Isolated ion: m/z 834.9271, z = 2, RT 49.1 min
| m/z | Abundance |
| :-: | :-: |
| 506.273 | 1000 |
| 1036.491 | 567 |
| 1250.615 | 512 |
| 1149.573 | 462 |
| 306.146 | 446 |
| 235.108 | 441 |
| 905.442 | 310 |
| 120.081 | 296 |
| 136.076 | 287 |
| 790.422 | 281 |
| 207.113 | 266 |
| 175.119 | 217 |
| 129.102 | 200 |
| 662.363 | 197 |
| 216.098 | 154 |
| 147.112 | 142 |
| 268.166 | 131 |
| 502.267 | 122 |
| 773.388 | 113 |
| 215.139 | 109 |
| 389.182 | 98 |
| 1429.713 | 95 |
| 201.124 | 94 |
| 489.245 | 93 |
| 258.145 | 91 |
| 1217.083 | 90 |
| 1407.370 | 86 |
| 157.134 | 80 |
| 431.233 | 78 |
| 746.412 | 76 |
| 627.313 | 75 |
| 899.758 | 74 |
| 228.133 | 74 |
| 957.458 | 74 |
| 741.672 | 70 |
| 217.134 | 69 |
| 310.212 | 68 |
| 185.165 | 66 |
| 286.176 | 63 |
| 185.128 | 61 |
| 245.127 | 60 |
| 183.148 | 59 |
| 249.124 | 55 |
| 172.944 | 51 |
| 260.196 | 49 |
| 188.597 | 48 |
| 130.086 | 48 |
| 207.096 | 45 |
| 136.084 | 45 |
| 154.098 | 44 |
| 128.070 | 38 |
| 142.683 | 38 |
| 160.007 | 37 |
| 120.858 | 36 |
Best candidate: AYALTLMDQGVPFSR (prob. 99%)
Modifications: none
Elemental formula: C75H117N19O22S
Monoisotopic mass: 1667.8341 Da
Share of listed intensity explained: 72%
Backbone bonds with an ion: 10 of 14
Source protein: Acyl-CoA dehydrogenase, C-terminal domain protein (HMP0721_1528, E6MHP3)
Protein's organism: Pseudoramibacter alactolyticus
Observed mass: 1667.840 Da
Termini: one end was not made by the enzyme
Fragment ions:
120.081: imm F
136.076: imm Y
157.134: internal AL-CO
175.119: y(1)
185.128: internal AL
207.113: a(2)
215.139: internal LT
235.108: b(2)
245.127: y(2)-NH3
268.166: internal ALT-H2O
286.176: internal ALT
306.146: b(3)
489.245: y(4)-NH3
502.267: b(5)-H2O
506.273: y(4)
662.363: y(6)
773.388: y(7)-NH3
790.422: y(7)
905.442: y(8)
1036.491: y(9)
1149.573: y(10)
1250.615: y(11)

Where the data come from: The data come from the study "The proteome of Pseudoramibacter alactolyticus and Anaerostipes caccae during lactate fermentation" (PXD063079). Organisms in this study: Anaerostipes caccae and Pseudoramibacter alactolyticus. The sample: material: cells; time: mid-exponential phase. Protease used: trypsin. Fragmentation: HCD; instrument: Q Exactive.